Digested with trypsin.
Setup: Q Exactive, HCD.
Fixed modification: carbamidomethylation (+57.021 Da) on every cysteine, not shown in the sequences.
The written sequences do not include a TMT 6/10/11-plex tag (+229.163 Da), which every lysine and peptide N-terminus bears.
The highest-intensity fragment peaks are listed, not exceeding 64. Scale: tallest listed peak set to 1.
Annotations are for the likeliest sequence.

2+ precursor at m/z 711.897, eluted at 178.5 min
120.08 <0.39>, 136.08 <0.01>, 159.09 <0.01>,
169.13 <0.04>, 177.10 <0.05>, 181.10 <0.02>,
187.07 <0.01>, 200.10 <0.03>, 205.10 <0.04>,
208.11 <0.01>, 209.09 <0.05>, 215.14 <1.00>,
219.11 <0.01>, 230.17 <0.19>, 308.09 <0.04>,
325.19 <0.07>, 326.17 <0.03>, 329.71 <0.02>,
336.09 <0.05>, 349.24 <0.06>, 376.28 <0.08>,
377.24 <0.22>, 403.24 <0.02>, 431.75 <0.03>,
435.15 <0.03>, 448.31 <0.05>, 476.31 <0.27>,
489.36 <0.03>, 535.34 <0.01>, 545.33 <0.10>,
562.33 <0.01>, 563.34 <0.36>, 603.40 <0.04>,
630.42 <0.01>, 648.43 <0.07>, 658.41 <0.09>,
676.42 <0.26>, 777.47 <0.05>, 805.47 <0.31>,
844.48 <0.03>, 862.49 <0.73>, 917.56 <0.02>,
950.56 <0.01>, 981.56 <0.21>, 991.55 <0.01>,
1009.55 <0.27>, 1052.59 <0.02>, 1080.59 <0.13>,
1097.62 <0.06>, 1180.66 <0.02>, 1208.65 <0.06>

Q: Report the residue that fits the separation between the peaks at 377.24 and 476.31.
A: The spacing comes out at 99.07. That corresponds to valine (V), residue mass 99.07.

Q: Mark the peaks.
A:
- 120.08: imm(F)
- 177.10: int. GF-CO
- 187.07: int. EG
- 200.10: int. AQ
- 205.10: int. GF
- 215.14: y2
- 219.11: int. FA
- 230.17: tag ion
- 325.19: y3-H2O
- 326.17: y3-NH3
- 349.24: a1
- 377.24: b1
- 448.31: a2
- 476.31: b2
- 535.34: a3
- 545.33: b3-H2O
- 563.34: b3
- 648.43: a4
- 658.41: b4-H2O
- 676.42: b4
- 777.47: a5
- 805.47: b5
- 844.48: b6-H2O
- 862.49: b6
- 981.56: a7
- 991.55: b7-H2O
- 1009.55: b7
- 1052.59: a8
- 1080.59: b8
- 1180.66: a9
- 1208.65: b9

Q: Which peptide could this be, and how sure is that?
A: FVSLEGFAQPV
Probability correct: 0.99

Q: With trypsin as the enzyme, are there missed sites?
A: The peptide contains none.

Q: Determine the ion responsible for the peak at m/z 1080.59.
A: m/z 1080.59 represents b8, namely the first 8 residues (FVSLEGFA), charge 1+.

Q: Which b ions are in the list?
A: b1, b2, b3, b4, b5, b6, b7, b8 and b9.

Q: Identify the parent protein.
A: Liver carboxylesterase 1 (CES1, P23141), residues 37 to 47; it is shared, with other genes numbering 1.